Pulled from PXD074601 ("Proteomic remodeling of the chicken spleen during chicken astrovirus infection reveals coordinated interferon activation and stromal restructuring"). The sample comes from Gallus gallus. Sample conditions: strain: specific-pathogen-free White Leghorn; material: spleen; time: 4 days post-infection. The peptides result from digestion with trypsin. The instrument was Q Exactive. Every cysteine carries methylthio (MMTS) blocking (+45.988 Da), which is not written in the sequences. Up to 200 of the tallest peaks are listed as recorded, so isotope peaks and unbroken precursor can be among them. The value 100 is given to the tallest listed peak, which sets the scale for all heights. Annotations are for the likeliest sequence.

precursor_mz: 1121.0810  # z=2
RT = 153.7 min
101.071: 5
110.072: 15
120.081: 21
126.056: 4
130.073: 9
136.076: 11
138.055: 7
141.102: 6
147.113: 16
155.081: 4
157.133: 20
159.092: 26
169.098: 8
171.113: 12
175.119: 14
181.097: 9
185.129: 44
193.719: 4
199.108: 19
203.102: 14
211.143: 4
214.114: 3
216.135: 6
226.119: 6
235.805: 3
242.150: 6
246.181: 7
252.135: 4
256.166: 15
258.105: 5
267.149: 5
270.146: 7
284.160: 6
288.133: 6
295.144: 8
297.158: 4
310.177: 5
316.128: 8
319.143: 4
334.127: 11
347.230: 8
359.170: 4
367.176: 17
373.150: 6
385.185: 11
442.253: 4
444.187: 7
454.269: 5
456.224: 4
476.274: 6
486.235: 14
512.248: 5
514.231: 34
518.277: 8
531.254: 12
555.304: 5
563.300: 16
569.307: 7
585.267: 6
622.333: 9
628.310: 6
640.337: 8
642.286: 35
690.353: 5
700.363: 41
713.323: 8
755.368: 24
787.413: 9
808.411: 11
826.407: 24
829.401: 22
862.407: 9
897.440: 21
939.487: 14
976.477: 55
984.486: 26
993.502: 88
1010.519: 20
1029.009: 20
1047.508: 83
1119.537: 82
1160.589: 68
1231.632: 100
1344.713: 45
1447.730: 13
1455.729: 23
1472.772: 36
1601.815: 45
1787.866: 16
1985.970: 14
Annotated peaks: y1 +K at 147.11, y2 +V at 246.18, y3 +T at 347.23, y4 +E at 476.27, y5 +S at 563.30, y6 +H at 700.36, y7 +E at 829.40, y8 +F at 976.48, y9 +A at 1047.51, y10 +L at 1160.59, y11 +A at 1231.63, y12 +L at 1344.71, y13 +Q at 1472.77, y14 +E at 1601.82, y15 +W at 1787.87, y17 +PT at 1985.97, y17^2 at 993.50, y18^2 +A at 1029.01, b2 +AL at 185.13, b3 +A at 256.17, b5 +PT at 454.27, b6 +W at 640.34, b8 +EQ at 897.44, b9 +L at 1010.52, y13-NH3 at 1455.73, y17-H2O^2 at 984.49, b6-H2O at 622.33, a2 at 157.13, internal AP-CO at 141.10, internal AP at 169.10, internal PT-CO at 171.11, internal PT-H2O at 181.10, internal PT at 199.11, internal QL at 242.15, internal APT-H2O at 252.14, internal APT at 270.15, internal TW at 288.13, internal WE at 316.13, internal PTW-H2O at 367.18, internal PTW at 385.19, internal WEQ at 444.19, internal APTW at 456.22, internal PTWE at 514.23, internal PTWEQ at 642.29, internal PTWEQL at 755.37, Q immonium at 101.07, H immonium at 110.07, F immonium at 120.08, W immonium at 159.09
Match: ALAPTWEQLALAFEHSETVK [99%]
Modified residues: none; Formula: C103H157N25O31; Theoretical neutral mass: 2240.1477 Da; Error: -0.1 ppm; Explained intensity: 75%; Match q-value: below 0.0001; Precursor neutral mass: 2240.147 Da